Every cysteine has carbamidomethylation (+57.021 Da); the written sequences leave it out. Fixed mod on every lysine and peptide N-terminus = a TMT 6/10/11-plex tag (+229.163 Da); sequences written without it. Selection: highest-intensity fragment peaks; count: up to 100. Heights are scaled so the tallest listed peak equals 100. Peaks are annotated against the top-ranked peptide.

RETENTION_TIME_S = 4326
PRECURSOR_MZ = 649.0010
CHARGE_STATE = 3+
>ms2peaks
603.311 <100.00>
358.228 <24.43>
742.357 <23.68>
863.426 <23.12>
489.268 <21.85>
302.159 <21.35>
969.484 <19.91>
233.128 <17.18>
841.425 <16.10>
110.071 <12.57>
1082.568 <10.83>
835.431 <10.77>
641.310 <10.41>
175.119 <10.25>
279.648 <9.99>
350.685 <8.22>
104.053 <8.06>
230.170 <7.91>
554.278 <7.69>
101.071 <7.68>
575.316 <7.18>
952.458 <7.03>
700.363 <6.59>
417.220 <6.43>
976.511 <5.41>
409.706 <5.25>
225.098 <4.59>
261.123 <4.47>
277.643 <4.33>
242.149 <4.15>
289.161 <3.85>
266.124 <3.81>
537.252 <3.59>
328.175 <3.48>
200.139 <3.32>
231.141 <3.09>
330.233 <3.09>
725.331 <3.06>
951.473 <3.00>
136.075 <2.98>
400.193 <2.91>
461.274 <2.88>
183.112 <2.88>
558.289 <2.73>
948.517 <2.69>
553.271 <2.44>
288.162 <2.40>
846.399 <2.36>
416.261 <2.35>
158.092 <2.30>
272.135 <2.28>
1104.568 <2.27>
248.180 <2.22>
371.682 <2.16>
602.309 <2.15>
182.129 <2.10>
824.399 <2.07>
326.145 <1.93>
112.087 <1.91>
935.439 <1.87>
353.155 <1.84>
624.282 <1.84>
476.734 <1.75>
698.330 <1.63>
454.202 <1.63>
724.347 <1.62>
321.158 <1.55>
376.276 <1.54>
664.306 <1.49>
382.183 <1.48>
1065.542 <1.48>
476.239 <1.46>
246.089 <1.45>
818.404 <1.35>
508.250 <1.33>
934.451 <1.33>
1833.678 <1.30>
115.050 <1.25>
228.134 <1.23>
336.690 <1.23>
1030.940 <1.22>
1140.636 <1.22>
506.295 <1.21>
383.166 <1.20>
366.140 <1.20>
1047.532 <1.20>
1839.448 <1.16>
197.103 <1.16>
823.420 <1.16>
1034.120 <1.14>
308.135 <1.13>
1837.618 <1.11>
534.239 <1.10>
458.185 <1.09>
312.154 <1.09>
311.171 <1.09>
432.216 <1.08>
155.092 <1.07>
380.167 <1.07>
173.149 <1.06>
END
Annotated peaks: [(175.119, "y1 +R"), (289.161, "y2 +N"), (417.220, "y3 +Q"), (554.278, "y4 +H"), (277.643, "y4 2+"), (641.310, "y5 +S"), (321.158, "y5 2+"), (742.357, "y6 +T"), (371.682, "y6 2+"), (841.425, "y7 +V"), (969.484, "y8 +Q"), (1082.568, "y9 +I"), (358.228, "b1 +Q"), (489.268, "b2 +M"), (603.311, "b3 +N"), (700.363, "b4 +P"), (863.426, "b5 +Y"), (976.511, "b6 +I"), (1104.568, "b7 +Q"), (158.092, "y1-NH3"), (272.135, "y2-NH3"), (400.193, "y3-NH3"), (537.252, "y4-NH3"), (624.282, "y5-NH3"), (312.154, "y5-H2O 2+"), (724.347, "y6-H2O"), (725.331, "y6-NH3"), (823.420, "y7-H2O"), (824.399, "y7-NH3"), (951.473, "y8-H2O"), (952.458, "y8-NH3"), (476.239, "y8-H2O 2+"), (476.734, "y8-NH3 2+"), (1065.542, "y9-NH3"), (846.399, "b5-NH3"), (330.233, "a1"), (461.274, "a2"), (575.316, "a3"), (835.431, "a5"), (948.517, "a6"), (197.103, "SH-CO internal"), (200.139, "QV-CO internal"), (225.098, "SH internal"), (228.134, "QV internal"), (233.128, "PY-CO internal"), (242.149, "IQ internal"), (246.089, "MN internal"), (261.123, "PY internal"), (266.124, "HQ internal"), (308.135, "TSH-H2O internal"), (326.145, "TSH internal"), (353.155, "SHQ internal"), (380.167, "HQN internal"), (454.202, "TSHQ internal"), (101.071, "Q immonium"), (104.053, "M immonium"), (110.071, "H immonium"), (112.087, "R-NH3 immonium"), (136.075, "Y immonium"), (230.170, "intact tag")]
Peptide matches:
- QMNPYIQVTSHQNR - confident, 99%
PTMs: only the fixed ones
Theoretical neutral mass: 1943.9839 Da
Backbone bonds with an ion: 13 of 13
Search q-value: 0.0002
Taxon: Mus musculus

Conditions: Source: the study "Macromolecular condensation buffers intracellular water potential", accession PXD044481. Sampled organism(s): Mus musculus. Sample conditions: material: primary lung fibroblasts; tmt channels: control, hypoosmotic, hyperosmotic, low temperature, high temperature (duplicates) mixed in one run. The proteins underwent trypsin digestion. For these measurements the instrument was Q Exactive and fragmentation was done by HCD.